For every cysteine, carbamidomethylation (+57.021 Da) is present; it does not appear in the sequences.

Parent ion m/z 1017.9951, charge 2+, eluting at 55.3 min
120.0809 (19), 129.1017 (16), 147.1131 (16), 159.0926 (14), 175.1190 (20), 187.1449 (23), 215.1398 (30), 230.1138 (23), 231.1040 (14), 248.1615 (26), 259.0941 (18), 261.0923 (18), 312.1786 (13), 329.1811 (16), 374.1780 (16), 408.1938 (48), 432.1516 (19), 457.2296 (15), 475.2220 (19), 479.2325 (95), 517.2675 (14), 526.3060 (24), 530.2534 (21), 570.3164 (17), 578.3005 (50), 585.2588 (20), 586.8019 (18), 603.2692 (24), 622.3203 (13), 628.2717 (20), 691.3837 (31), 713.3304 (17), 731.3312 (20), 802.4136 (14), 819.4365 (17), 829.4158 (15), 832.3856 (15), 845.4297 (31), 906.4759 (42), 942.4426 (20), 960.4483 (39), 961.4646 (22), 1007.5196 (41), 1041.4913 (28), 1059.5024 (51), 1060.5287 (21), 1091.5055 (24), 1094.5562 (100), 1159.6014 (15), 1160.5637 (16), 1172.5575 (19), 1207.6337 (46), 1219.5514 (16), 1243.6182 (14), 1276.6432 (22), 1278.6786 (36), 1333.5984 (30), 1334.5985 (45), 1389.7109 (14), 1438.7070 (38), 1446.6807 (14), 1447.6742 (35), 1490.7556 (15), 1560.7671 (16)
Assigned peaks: y1-H2O (129.1017) | y1 (147.1131) | immonium W (159.0926) | b3 (432.1516) | b5-H2O (628.2717) | y13++ (802.4136) | y10 (1276.6432) | y11 (1389.7109) | y12 (1490.7556)
Peptide matches:
#1 (+42.01)-MEELTIWEQHTATLYK | likely, 65%
Observed mass: 2033.976 Da

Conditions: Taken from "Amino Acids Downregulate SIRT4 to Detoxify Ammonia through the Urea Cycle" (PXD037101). The biological material was derived from Mus musculus. Sample details: material: liver; extract: carbamyl-lysine peptide immunoenrichment. Digestion enzyme: trypsin. Mass spectrometer: Orbitrap Fusion Lumos. Fragmentation method: HCD.